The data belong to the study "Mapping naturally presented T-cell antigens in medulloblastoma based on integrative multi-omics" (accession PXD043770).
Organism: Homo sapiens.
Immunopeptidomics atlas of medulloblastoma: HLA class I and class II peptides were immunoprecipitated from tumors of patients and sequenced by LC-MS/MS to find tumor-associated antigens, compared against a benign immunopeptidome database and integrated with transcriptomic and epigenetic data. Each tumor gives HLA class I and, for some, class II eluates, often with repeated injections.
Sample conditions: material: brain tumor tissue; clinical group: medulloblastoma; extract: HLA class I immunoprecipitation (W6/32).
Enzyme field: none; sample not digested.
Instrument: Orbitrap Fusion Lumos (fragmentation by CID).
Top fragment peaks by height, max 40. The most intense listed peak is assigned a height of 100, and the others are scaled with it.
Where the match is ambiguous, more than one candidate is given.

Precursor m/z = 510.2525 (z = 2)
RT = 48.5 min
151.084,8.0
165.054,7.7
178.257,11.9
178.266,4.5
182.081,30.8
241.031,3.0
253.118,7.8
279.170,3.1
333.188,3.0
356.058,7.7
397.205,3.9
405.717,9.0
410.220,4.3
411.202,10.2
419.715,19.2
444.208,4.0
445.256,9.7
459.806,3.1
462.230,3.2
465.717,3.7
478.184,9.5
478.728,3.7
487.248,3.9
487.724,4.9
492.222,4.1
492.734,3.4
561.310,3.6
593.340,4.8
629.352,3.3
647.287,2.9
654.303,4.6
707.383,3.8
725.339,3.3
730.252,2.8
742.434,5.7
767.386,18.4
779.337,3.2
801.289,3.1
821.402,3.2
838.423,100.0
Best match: AMSHLNLAY
P(correct): 98%
Mass error: -0.2 ppm; Matched intensity: 55%; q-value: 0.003; Protein: Zinc finger SWIM domain-containing protein 5 (ZSWIM5, Q9P217); Position in protein: 1023-1031; Neutral mass: 1018.490 Da; Residues the ladder does not order: A1-N6
Marked peaks:
- 182.081: y1+
- 253.118: y2+
- 411.202: b8-NH3++
- 419.715: b8++
- 654.303: b6+
- 767.386: b7+
- 821.402: b8-NH3+
- 838.423: b8+